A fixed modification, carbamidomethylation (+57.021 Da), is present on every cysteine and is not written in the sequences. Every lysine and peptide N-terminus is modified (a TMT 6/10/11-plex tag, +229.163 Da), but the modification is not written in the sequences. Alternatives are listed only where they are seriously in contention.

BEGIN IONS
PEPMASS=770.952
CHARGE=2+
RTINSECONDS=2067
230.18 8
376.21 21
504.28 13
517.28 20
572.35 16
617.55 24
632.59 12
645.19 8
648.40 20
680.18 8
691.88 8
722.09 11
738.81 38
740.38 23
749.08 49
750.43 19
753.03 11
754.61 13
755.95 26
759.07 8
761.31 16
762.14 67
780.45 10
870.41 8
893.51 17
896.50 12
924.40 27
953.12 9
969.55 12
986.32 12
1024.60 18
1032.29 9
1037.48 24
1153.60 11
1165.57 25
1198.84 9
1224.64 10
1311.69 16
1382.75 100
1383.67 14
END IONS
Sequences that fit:
1. SAEMLYLQK, high
Modified residues: only the fixed ones | Molecular formula: C64[13C]8H119N13[15N]2O19S | Monoisotopic mass: 1539.8736 Da | Intensity explained: 41% | Bond coverage: 8 of 8 | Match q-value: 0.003 | Taxon: Escherichia coli | Neutral mass: 1539.889 Da | Peptide ends: one end was not made by the enzyme
Ion assignments:
- 376.21: y1
- 504.28: y2
- 517.28: b3
- 617.55: y3
- 648.40: b4
- 761.31: b5
- 762.14: precursor-H2O²⁺
- 780.45: y4
- 893.51: y5
- 924.40: b6
- 1024.60: y6
- 1037.48: b7
- 1153.60: y7
- 1165.57: b8
- 1224.64: y8

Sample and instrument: This one is from Escherichia coli. Recorded for this sample: strain: DH5-alpha; material: cell lysate digest; medium: LB broth. The protein sample was treated with trypsin for digestion. The instrument in this experiment was Orbitrap Fusion; ions were fragmented by CID. Fragment masses are of low resolution, good to about 0.5 m/z.